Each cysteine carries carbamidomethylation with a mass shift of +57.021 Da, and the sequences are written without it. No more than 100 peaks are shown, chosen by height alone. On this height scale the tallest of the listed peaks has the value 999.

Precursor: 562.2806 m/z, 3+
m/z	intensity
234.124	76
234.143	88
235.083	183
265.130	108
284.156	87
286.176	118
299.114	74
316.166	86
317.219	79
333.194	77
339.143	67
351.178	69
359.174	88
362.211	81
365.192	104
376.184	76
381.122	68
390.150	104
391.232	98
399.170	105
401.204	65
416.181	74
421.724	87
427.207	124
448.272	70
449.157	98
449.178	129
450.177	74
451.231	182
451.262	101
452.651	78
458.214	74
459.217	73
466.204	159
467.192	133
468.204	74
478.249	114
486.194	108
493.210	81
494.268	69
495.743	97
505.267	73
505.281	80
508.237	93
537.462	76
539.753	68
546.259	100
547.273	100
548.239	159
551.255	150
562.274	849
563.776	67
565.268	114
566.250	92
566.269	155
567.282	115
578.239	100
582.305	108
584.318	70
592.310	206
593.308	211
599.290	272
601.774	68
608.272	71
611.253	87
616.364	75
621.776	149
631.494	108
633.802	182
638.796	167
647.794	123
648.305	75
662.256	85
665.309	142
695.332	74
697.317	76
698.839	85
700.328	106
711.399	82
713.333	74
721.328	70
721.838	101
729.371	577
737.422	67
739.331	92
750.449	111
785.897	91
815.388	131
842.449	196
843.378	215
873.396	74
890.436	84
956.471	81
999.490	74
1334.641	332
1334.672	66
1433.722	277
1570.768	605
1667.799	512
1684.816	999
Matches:
1) NHVDVMFIHSNFPK 99%
Modifications: none
Calculated mass: 1683.8191 Da
Explained intensity: 43%
Bond coverage: 11 of 13
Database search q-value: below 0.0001
Order taken from the database: M6-F7, P13-K14
Fragment ions:
m/z 391.232: y3
m/z 505.281: y4
m/z 592.310: y5
m/z 729.371: y6
m/z 365.192: y6²⁺
m/z 842.449: y7
m/z 421.724: y7²⁺
m/z 1334.641: y11
m/z 1433.722: y12
m/z 1570.768: y13
m/z 785.897: y13²⁺
m/z 351.178: b3
m/z 466.204: b4
m/z 565.268: b5
m/z 843.378: b7
m/z 956.471: b8
m/z 547.273: b9²⁺
m/z 647.794: b11²⁺
m/z 721.328: b12²⁺
m/z 235.083: b2-NH3
m/z 449.178: b4-NH3
m/z 548.239: b5-NH3
m/z 638.796: b11-H2O²⁺
m/z 815.388: a7
m/z 1684.816: parent
m/z 339.143: int(HSN)
m/z 359.174: int(NFP)
m/z 451.231: int(HVDV)
m/z 493.210: int(DVMF)
m/z 450.177: b4-NH3 13C

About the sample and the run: The sample was prepared from Saccharomyces cerevisiae. Recorded for this sample: strain: BY4741; material: isolated vacuoles; genotype: vps35 deletion; time: stationary phase. Protease used: trypsin. Tandem mass spectra were obtained on timsTOF Pro.